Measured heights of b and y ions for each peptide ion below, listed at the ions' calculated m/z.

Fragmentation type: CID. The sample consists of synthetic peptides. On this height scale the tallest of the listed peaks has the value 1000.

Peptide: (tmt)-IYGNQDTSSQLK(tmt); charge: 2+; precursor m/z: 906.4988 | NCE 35
343.254 : 410 = b1
376.276 : 470 = y1
489.360 : 250 = y2
506.318 : 290 = b2
563.339 : 110 = b3
617.418 : 100 = y3
677.382 : 200 = b4
704.450 : 230 = y4
735.375 : 70 = y11++
791.482 : 270 = y5
805.441 : 210 = b5
920.468 : 1000 = b6
1007.557 : 240 = y7
1021.515 : 130 = b7
1108.547 : 130 = b8
1135.616 : 120 = y8
1195.579 : 100 = b9
1249.659 : 130 = y9
1306.680 : 480 = y10
1323.638 : 200 = b10
1436.722 : 290 = b11
1469.743 : 720 = y11

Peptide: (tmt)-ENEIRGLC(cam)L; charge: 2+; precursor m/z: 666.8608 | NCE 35
292.133 : 83 = y2
359.213 : 139 = b1
436.245 : 278 = b5++
464.756 : 56 = b6++
473.256 : 111 = b2
487.758 : 28 = y8++
521.298 : 83 = b7++
601.313 : 806 = b8++
602.298 : 1000 = b3
618.339 : 139 = y5
715.382 : 139 = b4
731.423 : 639 = y6
860.466 : 111 = y7
974.509 : 222 = y8
1041.589 : 28 = b7

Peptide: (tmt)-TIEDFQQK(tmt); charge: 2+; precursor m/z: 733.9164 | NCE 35
331.218 : 140 = b1
376.276 : 190 = y1
444.302 : 100 = b2
504.334 : 130 = y2
573.345 : 220 = b3
632.393 : 110 = y3
688.371 : 1000 = b4
779.461 : 1000 = y4
835.440 : 130 = b5
894.488 : 260 = y5
963.498 : 160 = b6
1023.531 : 260 = y6
1091.557 : 150 = b7
1136.615 : 220 = y7

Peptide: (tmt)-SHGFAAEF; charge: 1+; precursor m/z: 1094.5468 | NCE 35
317.202 : 10 = b1
454.261 : 120 = b2
511.283 : 120 = b3
658.351 : 360 = b4
729.388 : 460 = b5
778.352 : 200 = y7
800.425 : 500 = b6
929.468 : 1000 = b7

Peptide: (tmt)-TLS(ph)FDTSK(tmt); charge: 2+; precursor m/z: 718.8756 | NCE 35
331.218 : 90 = b1
376.276 : 680 = y1
413.729 : 30 = y5++
444.302 : 200 = b2
463.308 : 160 = y2
497.228 : 30 = y6++
553.770 : 40 = y7++
564.355 : 770 = y3
611.300 : 60 = b3
679.382 : 1000 = y4
758.369 : 90 = b4
826.451 : 500 = y5
873.396 : 340 = b5
974.443 : 30 = b6
993.449 : 70 = y6
1061.475 : 70 = b7
1106.533 : 10 = y7

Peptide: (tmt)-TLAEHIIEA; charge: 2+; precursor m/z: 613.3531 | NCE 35
332.182 : 20 = y3
391.706 : 270 = y7++
448.248 : 260 = y8++
504.308 : 350 = b7++
515.339 : 10 = b3
568.829 : 1000 = b8++
582.325 : 10 = y5
644.382 : 30 = b4
781.441 : 50 = b5
782.404 : 20 = y7
894.525 : 60 = b6
895.488 : 40 = y8

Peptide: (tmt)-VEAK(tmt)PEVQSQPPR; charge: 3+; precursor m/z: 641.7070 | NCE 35
272.172 : 20 = y2
329.239 : 170 = b1
369.224 : 240 = y3
443.792 : 960 = b4++
458.281 : 390 = b2
470.746 : 30 = y8++
492.318 : 40 = b5++
497.283 : 70 = y4
519.272 : 40 = y9++
529.318 : 130 = b3
556.839 : 1000 = b6++
584.315 : 190 = y5
606.374 : 410 = b7++
670.403 : 490 = b8++
697.901 : 100 = y10++
712.374 : 220 = y6
713.919 : 300 = b9++
733.420 : 770 = y11++
777.948 : 840 = b10++
797.941 : 810 = y12++
811.442 : 540 = y7
826.475 : 40 = b11++
875.001 : 350 = b12++
886.576 : 80 = b4
940.485 : 50 = y8
1037.537 : 730 = y9
1112.672 : 20 = b6
1211.740 : 10 = b7
1554.889 : 10 = b10

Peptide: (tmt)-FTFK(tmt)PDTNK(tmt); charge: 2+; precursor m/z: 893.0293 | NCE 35
376.276 : 150 = y1
377.239 : 140 = b1
478.286 : 90 = b2
490.319 : 60 = y2
491.810 : 30 = b4++
580.856 : 80 = y6++
591.366 : 1000 = y3
597.850 : 290 = b6++
625.355 : 90 = b3
654.390 : 70 = y7++
704.914 : 280 = y8++
706.393 : 140 = y4
803.446 : 980 = y5
982.613 : 810 = b4
1160.704 : 140 = y6
1194.692 : 890 = b6
1295.740 : 30 = b7
1307.772 : 90 = y7
1408.820 : 150 = y8
1409.783 : 120 = b8

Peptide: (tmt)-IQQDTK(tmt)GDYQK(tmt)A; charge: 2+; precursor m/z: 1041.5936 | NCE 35
343.254 : 50 = b1
447.313 : 90 = y2
455.745 : 20 = y6++
471.313 : 110 = b2
575.371 : 60 = y3
586.856 : 10 = b6++
599.371 : 120 = b3
634.374 : 30 = y7++
672.880 : 280 = b8++
684.898 : 400 = y8++
714.398 : 570 = b4
738.435 : 1000 = y4
742.411 : 50 = y9++
754.411 : 10 = b9++
806.441 : 40 = y10++
815.446 : 50 = b5
818.441 : 60 = b10++
853.462 : 100 = y5
870.470 : 140 = y11++
910.483 : 190 = y6
997.070 : 640 = b11++
1172.704 : 140 = b6
1229.725 : 50 = b7
1267.741 : 70 = y7
1344.752 : 860 = b8
1368.789 : 500 = y8
1483.816 : 110 = y9
1507.816 : 40 = b9
1611.874 : 20 = y10
1635.874 : 40 = b10
1739.933 : 50 = y11

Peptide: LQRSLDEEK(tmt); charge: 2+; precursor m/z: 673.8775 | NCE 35
242.150 : 20 = b2
357.201 : 10 = b6++
375.198 : 40 = y4++
376.276 : 280 = y1
398.251 : 50 = b3
421.722 : 10 = b7++
431.740 : 40 = y5++
475.256 : 30 = y6++
485.283 : 70 = b4
486.243 : 60 = b8++
505.318 : 170 = y2
553.306 : 90 = y7++
598.367 : 90 = b5
617.335 : 90 = y8++
634.361 : 1000 = y3
713.394 : 580 = b6
749.388 : 100 = y4
842.437 : 80 = b7
862.472 : 50 = y5
949.504 : 110 = y6
971.479 : 100 = b8

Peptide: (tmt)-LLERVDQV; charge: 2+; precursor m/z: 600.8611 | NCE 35
343.254 : 30 = b1
371.245 : 40 = b4++
420.779 : 10 = b5++
429.738 : 30 = y7++
456.338 : 40 = b2
478.292 : 1000 = b6++
542.322 : 130 = b7++
585.381 : 50 = b3
616.341 : 20 = y5
745.384 : 10 = y6
858.468 : 40 = y7